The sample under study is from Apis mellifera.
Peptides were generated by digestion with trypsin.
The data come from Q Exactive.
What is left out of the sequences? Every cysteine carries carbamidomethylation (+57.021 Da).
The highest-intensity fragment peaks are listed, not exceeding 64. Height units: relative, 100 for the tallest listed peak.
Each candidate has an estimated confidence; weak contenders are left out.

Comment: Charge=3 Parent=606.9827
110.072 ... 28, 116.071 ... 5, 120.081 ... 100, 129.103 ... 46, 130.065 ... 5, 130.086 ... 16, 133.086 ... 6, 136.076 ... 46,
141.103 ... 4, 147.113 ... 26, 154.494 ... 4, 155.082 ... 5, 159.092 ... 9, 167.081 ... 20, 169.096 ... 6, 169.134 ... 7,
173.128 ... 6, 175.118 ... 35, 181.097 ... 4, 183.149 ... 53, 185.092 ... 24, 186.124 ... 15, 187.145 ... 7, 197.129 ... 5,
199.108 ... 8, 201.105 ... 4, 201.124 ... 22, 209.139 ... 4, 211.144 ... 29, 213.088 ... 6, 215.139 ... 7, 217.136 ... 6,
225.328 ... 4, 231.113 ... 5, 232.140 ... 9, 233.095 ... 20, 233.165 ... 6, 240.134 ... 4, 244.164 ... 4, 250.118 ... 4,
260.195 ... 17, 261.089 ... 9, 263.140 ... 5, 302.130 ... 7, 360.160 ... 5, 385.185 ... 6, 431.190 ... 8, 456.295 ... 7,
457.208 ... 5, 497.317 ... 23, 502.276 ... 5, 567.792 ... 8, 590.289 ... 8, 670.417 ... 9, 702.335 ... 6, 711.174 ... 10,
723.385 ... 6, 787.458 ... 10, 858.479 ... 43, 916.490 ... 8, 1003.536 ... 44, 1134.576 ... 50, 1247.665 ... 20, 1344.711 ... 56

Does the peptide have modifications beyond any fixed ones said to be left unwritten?
No modifications to list.

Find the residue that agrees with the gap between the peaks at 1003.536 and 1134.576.
A residue mass of 131.040, that of methionine (M), matches the observed gap of 131.040.

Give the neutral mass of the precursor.
In daltons, 1817.926, from (m/z − 1.00728) × 3.

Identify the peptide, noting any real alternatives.
EMITPLMSELREELK
Reliability: confident
Other possibilities: none

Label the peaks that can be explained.
mz,ion
129.103,y1-H2O
130.086,y1-NH3
147.113,y1
233.095,a2
260.195,y2
261.089,b2
457.208,b4-H2O
502.276,y8++
567.792,y9++
723.385,y12++
787.458,y6
1003.536,y8
1134.576,y9
1247.665,y10
1344.711,y11

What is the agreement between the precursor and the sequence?
The theoretical m/z is 606.9828, which gives an error of -0.2 ppm.

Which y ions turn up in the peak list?
y1, y2, y6, y8, y9, y10, y11 and y12.